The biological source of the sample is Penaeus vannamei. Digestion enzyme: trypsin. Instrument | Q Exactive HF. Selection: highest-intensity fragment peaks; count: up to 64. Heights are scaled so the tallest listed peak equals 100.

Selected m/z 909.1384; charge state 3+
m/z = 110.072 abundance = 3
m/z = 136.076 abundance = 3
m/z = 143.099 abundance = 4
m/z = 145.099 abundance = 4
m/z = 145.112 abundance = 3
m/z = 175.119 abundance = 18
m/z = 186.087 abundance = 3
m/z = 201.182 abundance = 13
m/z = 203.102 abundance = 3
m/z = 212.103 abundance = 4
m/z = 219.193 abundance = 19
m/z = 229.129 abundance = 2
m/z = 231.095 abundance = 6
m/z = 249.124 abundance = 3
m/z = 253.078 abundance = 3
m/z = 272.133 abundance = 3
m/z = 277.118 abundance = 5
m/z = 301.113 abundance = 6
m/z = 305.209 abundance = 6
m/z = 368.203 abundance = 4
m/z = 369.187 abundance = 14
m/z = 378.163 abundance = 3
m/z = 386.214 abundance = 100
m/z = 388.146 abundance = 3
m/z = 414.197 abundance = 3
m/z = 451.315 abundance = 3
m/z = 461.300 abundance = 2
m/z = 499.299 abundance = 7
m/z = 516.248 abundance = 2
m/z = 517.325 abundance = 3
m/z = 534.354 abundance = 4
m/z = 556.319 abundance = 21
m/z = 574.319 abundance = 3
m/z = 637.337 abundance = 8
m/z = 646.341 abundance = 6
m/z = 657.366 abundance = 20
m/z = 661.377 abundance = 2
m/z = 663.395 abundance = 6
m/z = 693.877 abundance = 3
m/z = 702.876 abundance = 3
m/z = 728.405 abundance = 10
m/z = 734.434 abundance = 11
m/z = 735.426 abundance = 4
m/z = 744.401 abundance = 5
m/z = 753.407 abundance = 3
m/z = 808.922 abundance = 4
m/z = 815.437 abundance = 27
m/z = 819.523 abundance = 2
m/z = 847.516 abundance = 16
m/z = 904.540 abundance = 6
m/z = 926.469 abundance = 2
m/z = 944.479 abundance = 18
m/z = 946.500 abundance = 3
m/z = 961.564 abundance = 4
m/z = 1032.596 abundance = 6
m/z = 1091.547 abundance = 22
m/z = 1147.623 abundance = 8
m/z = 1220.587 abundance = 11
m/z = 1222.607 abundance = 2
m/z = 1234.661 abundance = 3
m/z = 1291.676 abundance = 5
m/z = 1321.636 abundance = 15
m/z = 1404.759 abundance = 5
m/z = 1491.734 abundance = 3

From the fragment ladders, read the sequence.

Precursor (3+) at m/z 909.1384: neutral mass 2724.393 Da.

y series, read from the C-terminus, starting from water plus a proton (19.018):
y1 175.119: +156.101 = R
y3 386.214: +211.095 = a gap that could be N + P
y4 499.299: +113.085 = L/I
y5 556.319: +57.020 = G
y6 657.366: +101.047 = T
y7 728.405: +71.039 = A
y8 815.437: +87.032 = S
y9 944.479: +129.042 = E
y10 1091.547: +147.068 = F
y11 1220.587: +129.040 = E
y12 1321.636: +101.049 = T
y14 1491.734: +170.098 = a gap that could be A + V, or G + L/I
Difference between MH+ and the last y ion: 1233.67 = a gap (residues unknown)

Reading the b ions from the N-terminus, with a proton (1.007) as the start:
b2 534.354: +533.347 = a gap that could be K(+304.21) + T
b3 663.395: +129.041 = E
b4 734.434: +71.039 = A
b5 847.516: +113.082 = L/I
b6 904.540: +57.024 = G
b7 961.564: +57.024 = G
b8 1032.596: +71.032 = A
b9 1147.623: +115.027 = D
b10 1234.661: +87.038 = S
b11 1291.676: +57.015 = G
b12 1404.759: +113.083 = L/I

Together the steps give [gap 533.347]EALGGADSGLTEFESATGL[gap 211.095]R, with each open stretch written as its mass. Mass does not tell L from I, so L stands for either.

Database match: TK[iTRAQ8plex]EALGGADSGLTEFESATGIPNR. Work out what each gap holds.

Gap 533.347 -> TK[iTRAQ8plex] (533.348)
Gap 211.095 -> PN (211.096)
The peptide's calculated mass is 2724.387 Da.

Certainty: 99%
Labelled peaks:
y3: 386.21
y8: 815.44
y10: 1091.55
y5: 556.32
y6: 657.37
y9: 944.48
y1: 175.12
b5: 847.52
y12: 1321.64
y3-NH3: 369.19
y11: 1220.59
b4: 734.43
y7: 728.41
b11-H2O++: 637.34
b9: 1147.62
y4: 499.30
GGAD internal: 301.11
b3: 663.40
whole tag: 305.21
b8: 1032.60
b6: 904.54
TE internal: 231.10
b11++: 646.34
EF internal: 277.12
b13-H2O++: 744.40
b11: 1291.68
b12: 1404.76
y3-H2O: 368.20
b2: 534.35
PN internal: 212.10
b14-H2O++: 808.92
b7: 961.56
y2-NH3: 272.13
b10: 1234.66
b13++: 753.41
TEF internal: 378.16
b9++: 574.32
y14: 1491.73
b2-NH3: 517.33
b12-H2O++: 693.88
EF-CO internal: 249.12
GGA internal: 186.09
TE-CO internal: 203.10
a5: 819.52
y9-H2O: 926.47